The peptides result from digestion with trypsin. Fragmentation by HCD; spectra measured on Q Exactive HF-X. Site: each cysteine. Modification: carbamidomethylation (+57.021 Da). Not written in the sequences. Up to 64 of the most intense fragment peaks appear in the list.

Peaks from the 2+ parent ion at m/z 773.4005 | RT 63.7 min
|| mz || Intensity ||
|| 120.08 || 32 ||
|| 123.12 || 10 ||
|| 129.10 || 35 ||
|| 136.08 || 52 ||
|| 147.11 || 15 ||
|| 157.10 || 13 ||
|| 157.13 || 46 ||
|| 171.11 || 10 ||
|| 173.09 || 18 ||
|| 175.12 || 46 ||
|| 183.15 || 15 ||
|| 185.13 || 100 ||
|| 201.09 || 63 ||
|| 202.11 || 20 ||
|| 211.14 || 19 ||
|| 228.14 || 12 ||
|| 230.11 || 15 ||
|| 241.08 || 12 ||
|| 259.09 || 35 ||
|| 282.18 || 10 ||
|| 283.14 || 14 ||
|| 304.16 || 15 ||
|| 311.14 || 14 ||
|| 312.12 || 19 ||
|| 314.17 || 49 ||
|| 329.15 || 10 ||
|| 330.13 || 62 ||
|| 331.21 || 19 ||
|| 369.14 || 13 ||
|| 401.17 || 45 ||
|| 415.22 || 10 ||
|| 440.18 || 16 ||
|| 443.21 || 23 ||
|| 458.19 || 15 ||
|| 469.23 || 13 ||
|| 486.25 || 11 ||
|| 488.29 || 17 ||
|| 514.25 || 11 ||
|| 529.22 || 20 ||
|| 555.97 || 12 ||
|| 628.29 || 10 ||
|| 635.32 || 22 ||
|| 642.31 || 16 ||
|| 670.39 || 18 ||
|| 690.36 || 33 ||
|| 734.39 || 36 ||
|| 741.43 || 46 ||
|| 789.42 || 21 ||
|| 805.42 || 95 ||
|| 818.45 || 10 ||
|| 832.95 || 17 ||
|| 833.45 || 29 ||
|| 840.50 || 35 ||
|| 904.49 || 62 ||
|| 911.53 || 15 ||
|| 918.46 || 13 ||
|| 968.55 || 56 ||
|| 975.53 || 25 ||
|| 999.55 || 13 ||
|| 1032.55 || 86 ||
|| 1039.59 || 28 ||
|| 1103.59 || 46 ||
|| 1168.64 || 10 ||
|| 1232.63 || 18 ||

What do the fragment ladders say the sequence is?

The precursor's neutral mass is 1544.786 Da, given m/z 773.4005 and charge 2+.

For the y series, read from the C-terminus and start from water plus a proton (19.018):
y1 175.12: +156.10 = R
y2 304.16: +129.04 = E
y4 488.29: +184.13 = a gap consistent with A + L/I
y5 635.32: +147.03 = M(+15.99)
y6 734.39: +99.07 = V
y7 805.42: +71.03 = A
y8 904.49: +99.07 = V
y9 975.53: +71.04 = A
y10 1032.55: +57.02 = G
y11 1103.59: +71.04 = A
y12 1232.63: +129.04 = E
MH+ minus the last y ion: 313.16 = an unresolved gap

The b series goes from the N-terminus, and its starting value is a proton (1.007):
b2 185.13: +184.12 = a gap consistent with A + L/I
b3 314.17: +129.04 = E
b4 443.21: +129.04 = E
b5 514.25: +71.04 = A
b? 642.31: +128.06 = a gap consistent with Q, or A + G

Together the steps give [184.12]EEAGAVAVM[Oxidation][184.13]ER, with each open stretch written as its mass.

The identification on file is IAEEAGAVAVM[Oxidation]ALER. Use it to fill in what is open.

IA weighs 184.121, for the gap of 184.12.
AL weighs 184.121, for the gap of 184.13.
Calculated mass 1544.787 Da; observed 1544.786 Da.

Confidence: 0.99
Peak assignments:
m/z 157.13: a2
m/z 171.11: int. AV
m/z 173.09: int. AE-CO
m/z 175.12: y1
m/z 185.13: b2
m/z 201.09: int. AE
m/z 228.14: int. GAV
m/z 241.08: int. EE-H2O
m/z 259.09: int. EE
m/z 304.16: y2
m/z 312.12: int. AEE-H2O
m/z 314.17: b3
m/z 329.15: int. EAGA
m/z 330.13: int. AEE
m/z 401.17: int. AEEA
m/z 415.22: a4
m/z 443.21: b4
m/z 486.25: a5
m/z 488.29: y4
m/z 514.25: b5
m/z 635.32: y5
m/z 642.31: b7
m/z 670.39: y6-CH4SO
m/z 734.39: y6
m/z 741.43: y7-CH4SO
m/z 805.42: y7
m/z 840.50: y8-CH4SO
m/z 904.49: y8
m/z 911.53: y9-CH4SO
m/z 968.55: y10-CH4SO
m/z 975.53: y9
m/z 1032.55: y10
m/z 1039.59: y11-CH4SO
m/z 1103.59: y11
m/z 1168.64: y12-CH4SO
m/z 1232.63: y12